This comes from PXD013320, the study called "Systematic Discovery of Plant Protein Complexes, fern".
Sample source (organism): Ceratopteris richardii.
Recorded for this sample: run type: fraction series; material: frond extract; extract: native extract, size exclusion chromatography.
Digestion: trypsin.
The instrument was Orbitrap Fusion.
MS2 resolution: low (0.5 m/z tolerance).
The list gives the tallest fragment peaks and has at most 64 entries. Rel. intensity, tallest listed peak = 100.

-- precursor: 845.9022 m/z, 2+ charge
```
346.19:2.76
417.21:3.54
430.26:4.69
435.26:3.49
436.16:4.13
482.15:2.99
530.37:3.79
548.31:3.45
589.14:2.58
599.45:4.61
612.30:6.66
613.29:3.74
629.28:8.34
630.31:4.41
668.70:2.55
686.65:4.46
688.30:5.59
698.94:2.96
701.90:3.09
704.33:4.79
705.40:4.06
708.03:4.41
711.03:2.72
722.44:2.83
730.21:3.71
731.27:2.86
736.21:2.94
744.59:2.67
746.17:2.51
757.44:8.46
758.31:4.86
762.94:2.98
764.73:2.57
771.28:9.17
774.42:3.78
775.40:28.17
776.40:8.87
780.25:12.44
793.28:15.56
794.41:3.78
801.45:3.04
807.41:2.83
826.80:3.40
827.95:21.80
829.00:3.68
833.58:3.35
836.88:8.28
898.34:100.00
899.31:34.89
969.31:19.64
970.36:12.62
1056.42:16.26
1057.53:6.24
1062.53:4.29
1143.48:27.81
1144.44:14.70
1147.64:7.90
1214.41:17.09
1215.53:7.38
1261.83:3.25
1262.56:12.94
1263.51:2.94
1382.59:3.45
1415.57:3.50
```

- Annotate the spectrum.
  b3-H2O	346.19
y4	482.15
b5-H2O	530.37
b5	548.31
y5-NH3	612.30
y5	629.28
y5+i	630.31
b7-H2O	704.33
b7	722.44
b8-H2O	775.40
b8-H2O+i	776.40
y15-H2O(2+)	780.25
b8	793.28
b8+i	794.41
prec-H2O(2+)	836.88
y8	898.34
y8+i	899.31
y9	969.31
y9+i	970.36
y10	1056.42
y10+i	1057.53
b11	1062.53
y11	1143.48
y11+i	1144.44
y12	1214.41
y12+i	1215.53

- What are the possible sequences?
  LYSIASSAPGDFGDYK
Chance of being right: 99%
Competing matches: none in contention

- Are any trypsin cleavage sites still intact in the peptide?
  No missed cleavages.

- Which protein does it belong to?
  Ferredoxin--NADP reductase, chloroplastic (KP509_32G074200, A0A8T2QW06), residues 158 to 173.

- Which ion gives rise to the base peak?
  For m/z 898.34, the assignment is y8: the last 8 residues (PGDFGDYK), charge 1+.